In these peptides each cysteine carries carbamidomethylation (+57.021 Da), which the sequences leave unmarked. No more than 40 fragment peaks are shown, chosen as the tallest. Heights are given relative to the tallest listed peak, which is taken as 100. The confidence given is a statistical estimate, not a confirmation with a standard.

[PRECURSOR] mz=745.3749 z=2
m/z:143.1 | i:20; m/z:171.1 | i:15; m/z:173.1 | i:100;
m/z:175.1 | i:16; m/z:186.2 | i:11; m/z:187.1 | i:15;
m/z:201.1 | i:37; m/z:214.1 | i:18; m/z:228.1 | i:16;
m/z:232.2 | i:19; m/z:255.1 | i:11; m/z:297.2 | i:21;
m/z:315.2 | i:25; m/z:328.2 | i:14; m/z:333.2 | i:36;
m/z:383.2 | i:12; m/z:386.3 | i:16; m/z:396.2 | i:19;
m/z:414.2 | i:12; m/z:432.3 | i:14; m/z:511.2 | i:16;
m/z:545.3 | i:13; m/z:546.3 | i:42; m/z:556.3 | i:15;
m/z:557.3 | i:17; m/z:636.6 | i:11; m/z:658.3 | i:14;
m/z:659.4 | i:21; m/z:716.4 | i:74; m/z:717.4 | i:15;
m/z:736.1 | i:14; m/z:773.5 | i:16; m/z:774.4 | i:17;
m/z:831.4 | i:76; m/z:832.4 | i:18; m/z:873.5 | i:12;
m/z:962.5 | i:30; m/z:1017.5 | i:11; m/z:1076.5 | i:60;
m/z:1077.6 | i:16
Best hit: TVGGVNMDGLNVTGR
Confidence: 0.99
PTMs: none
Chemical formula: C60H104N20O22S
Intensity explained: 73%
Bonds covered: 11 of 14
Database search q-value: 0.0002
Matched peaks: y(1) 175.1; y(2) 232.2; y(3) 333.2; y(4) 432.3; y(5) 546.3; y(6) 659.4; y(7) 716.4; y(9) 962.5; y(10) 1076.5; b(2) 201.1; b(4) 315.2; b(5) 414.2; b(8) 774.4; y(2)-H2O 214.1; b(4)-H2O 297.2; b(5)-H2O 396.2; b(6)-NH3 511.2; a(2) 173.1; a(5) 386.3; y(8) or b(9) 831.4; y(7) isotope 717.4; y(10) isotope 1077.6

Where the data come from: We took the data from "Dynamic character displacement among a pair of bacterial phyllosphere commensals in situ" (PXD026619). The study's record names Rhizobium sp. Leaf68 and Sphingomonas sp. Leaf257. Protease used: trypsin. Fragmentation was carried out by HCD, with Orbitrap Fusion as the instrument. Fragment m/z values are accurate only to about 0.5.